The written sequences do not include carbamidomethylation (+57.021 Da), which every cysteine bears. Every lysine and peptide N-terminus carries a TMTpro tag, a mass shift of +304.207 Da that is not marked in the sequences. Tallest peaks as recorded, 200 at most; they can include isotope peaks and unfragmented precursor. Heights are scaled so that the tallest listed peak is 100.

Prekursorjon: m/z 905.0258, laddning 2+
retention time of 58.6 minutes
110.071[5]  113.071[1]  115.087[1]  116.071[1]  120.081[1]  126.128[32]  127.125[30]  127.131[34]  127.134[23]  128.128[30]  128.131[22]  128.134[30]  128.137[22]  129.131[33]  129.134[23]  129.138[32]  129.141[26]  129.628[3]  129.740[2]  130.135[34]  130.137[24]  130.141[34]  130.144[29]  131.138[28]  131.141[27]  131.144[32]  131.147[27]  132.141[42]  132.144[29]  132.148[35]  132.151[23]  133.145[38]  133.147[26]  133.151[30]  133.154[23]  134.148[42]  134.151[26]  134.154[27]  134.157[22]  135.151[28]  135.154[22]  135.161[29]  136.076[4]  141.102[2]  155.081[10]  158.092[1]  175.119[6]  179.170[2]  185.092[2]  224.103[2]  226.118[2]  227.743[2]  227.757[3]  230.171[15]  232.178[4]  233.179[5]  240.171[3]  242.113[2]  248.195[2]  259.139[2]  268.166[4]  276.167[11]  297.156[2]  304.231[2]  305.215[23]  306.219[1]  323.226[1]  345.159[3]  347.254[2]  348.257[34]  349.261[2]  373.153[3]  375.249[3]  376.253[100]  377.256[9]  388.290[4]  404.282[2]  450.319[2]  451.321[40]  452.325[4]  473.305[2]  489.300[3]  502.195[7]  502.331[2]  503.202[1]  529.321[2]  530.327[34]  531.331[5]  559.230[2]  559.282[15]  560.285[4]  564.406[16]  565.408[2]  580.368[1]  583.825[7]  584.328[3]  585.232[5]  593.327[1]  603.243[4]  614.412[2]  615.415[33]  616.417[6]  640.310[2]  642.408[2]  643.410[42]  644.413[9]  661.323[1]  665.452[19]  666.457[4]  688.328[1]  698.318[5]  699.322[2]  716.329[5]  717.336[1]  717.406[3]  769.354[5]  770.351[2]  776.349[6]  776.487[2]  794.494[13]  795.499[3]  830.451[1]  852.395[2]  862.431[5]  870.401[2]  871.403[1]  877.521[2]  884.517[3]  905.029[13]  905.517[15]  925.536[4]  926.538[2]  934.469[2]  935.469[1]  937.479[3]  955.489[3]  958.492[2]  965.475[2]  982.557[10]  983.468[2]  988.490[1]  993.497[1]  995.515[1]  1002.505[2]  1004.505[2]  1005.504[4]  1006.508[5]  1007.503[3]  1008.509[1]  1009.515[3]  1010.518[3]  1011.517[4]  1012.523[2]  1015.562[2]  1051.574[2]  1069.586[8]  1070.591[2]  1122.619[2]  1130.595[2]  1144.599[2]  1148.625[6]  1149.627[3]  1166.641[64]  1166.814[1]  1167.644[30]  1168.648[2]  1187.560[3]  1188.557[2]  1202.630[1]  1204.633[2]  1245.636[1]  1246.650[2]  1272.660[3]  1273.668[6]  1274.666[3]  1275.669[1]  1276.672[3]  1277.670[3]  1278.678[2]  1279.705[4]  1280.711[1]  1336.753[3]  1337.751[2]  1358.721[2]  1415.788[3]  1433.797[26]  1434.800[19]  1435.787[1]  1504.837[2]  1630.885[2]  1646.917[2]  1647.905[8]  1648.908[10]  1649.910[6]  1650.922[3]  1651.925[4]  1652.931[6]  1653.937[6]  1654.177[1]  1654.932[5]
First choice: APGIPSGMETLK
ID confidence: very strong, 99%
Competing matches: nothing close
Mods: only the fixed ones
Molecular formula: C68[13C]14H139N15[15N]4O23S
Bond coverage: 11 of 11
Organism: Homo sapiens
Stretches of unproven order: none
Fragment ions: {"126.128": "reporter", "127.125": "reporter", "127.131": "reporter", "127.134": "reporter", "128.128": "reporter", "128.131": "reporter", "128.134": "reporter", "128.137": "reporter", "129.131": "reporter", "129.134": "reporter", "129.138": "reporter", "129.141": "reporter", "130.135": "reporter", "130.137": "reporter", "130.141": "reporter", "130.144": "reporter", "131.138": "reporter", "131.141": "reporter", "131.144": "reporter", "131.147": "reporter", "132.141": "reporter", "132.144": "reporter", "132.148": "reporter", "132.151": "reporter", "133.145": "reporter", "133.147": "reporter", "133.151": "reporter", "133.154": "reporter", "134.148": "reporter", "134.151": "reporter", "134.154": "reporter", "134.157": "reporter", "135.151": "reporter", "135.154": "reporter", "135.161": "reporter", "155.081": "int(PG)", "185.092": "int(PS)", "224.103": "int(PSG-H2O)", "242.113": "int(PSG)", "268.166": "int(PGI)", "305.215": "cleaved tag", "306.219": "cleaved tag 13C", "348.257": "a1", "349.261": "a1 13C", "373.153": "int(PSGM)", "376.253": "b1", "377.256": "b1 13C", "451.321": "y1", "452.325": "y1 13C", "473.305": "b2", "502.195": "int(PSGME)", "502.331": "a3", "503.202": "int(PSGME) 13C", "530.327": "b3", "531.331": "b3 13C", "564.406": "y2", "565.408": "y2 13C", "583.825": "y8++", "584.328": "y8++ 13C", "603.243": "int(PSGMET)", "615.415": "a4", "616.417": "a4 13C", "643.410": "b4", "644.413": "b4 13C", "665.452": "y3", "666.457": "y3 13C", "717.406": "y11++", "776.487": "y4-H2O", "794.494": "y4", "795.499": "y4 13C", "884.517": "b7", "905.029": "parent++", "925.536": "y5", "926.538": "y5 13C", "982.557": "y6", "1015.562": "b8", "1051.574": "y7-H2O", "1069.586": "y7", "1070.591": "y7 13C", "1144.599": "b9", "1148.625": "y8-H2O", "1149.627": "y8-H2O 13C", "1166.641": "y8", "1167.644": "y8 13C", "1168.648": "y8 13C2", "1245.636": "b10", "1246.650": "b10 13C", "1336.753": "y10", "1337.751": "y10 13C", "1358.721": "b11", "1415.788": "y11-H2O", "1433.797": "y11", "1434.800": "y11 13C"}

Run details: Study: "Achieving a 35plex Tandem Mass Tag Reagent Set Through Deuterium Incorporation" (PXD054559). Sampled organism(s): Homo sapiens. Recorded for this sample: material: cells. Cleavage enzyme: trypsin. Fragmentation technique: HCD.